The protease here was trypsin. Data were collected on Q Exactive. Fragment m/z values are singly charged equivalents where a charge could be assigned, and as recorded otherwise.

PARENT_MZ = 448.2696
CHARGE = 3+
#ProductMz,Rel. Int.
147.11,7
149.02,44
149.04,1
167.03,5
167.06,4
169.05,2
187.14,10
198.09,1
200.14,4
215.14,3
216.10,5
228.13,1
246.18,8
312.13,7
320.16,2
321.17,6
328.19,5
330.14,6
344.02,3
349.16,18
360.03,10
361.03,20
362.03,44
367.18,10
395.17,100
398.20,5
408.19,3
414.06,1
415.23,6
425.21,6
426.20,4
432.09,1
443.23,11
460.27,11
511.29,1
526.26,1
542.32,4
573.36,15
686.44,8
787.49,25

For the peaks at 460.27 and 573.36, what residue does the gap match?
The step is 113.09; leucine or isoleucine (L/I) has residue mass 113.08 and matches it.

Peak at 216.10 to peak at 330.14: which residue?
Spacing 114.04 -> asparagine (N), residue mass 114.04.

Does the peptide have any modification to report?
Nope.

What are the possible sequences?
GGTNIITLLDVVK
Match confidence: 99%

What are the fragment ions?
147.11: y1+ | 198.09: b3-H2O+ | 216.10: b3+ | 246.18: y2+ | 312.13: b4-H2O+ | 328.19: int. LDV | 330.14: b4+ | 425.21: b5-H2O+ | 426.20: b5-NH3+ | 460.27: y4+ | 573.36: y5+ | 686.44: y6+ | 787.49: y7+

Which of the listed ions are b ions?
b3 and b4.